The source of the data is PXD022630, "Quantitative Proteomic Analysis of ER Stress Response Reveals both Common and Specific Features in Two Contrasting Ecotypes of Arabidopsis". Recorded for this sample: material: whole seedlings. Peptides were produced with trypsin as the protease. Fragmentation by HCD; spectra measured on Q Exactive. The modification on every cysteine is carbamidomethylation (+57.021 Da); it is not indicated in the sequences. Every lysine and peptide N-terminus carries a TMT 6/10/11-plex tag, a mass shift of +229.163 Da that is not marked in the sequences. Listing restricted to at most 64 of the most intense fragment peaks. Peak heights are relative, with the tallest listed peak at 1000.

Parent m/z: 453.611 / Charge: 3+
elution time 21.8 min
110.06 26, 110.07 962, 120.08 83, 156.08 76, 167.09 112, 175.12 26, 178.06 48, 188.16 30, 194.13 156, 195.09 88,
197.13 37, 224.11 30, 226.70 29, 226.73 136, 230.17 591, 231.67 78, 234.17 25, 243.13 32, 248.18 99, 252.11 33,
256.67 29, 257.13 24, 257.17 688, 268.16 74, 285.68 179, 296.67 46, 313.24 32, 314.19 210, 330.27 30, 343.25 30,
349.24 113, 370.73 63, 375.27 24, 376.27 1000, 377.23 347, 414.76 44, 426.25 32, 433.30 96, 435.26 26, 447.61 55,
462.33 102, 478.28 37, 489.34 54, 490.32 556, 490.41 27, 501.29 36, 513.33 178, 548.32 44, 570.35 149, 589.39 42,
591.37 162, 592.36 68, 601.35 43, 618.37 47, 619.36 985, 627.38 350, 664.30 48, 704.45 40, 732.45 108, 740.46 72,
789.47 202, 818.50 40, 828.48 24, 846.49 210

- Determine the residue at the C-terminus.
  Lysine, written K.

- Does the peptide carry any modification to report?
  None to report.

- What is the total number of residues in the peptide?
  8 residues long.

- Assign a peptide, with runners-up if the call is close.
  FIELGGHK
Probability correct: 0.99

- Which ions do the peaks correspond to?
  376.27 is y1, 619.36 is b3, 110.07 is H immonium, 257.17 is y2(2+), 230.17 is tag ion, 490.32 is b2, 627.38 is y4, 846.49 is b6, 314.19 is y4(2+), 789.47 is b5, 285.68 is y3(2+), 513.33 is y2, 591.37 is a3, 570.35 is y3, 349.24 is a1, 167.09 is int GH-28, 732.45 is b4, 462.33 is a2, 195.09 is int GH, 120.08 is F immonium, 740.46 is y5, 370.73 is y5(2+), 447.61 is parent-18(3+), 601.35 is b3-18, 704.45 is a4, 818.50 is a6, 252.11 is int GGH, 243.13 is int IE, 426.25 is y6-18(2+), 435.26 is y6(2+), 828.48 is b6-18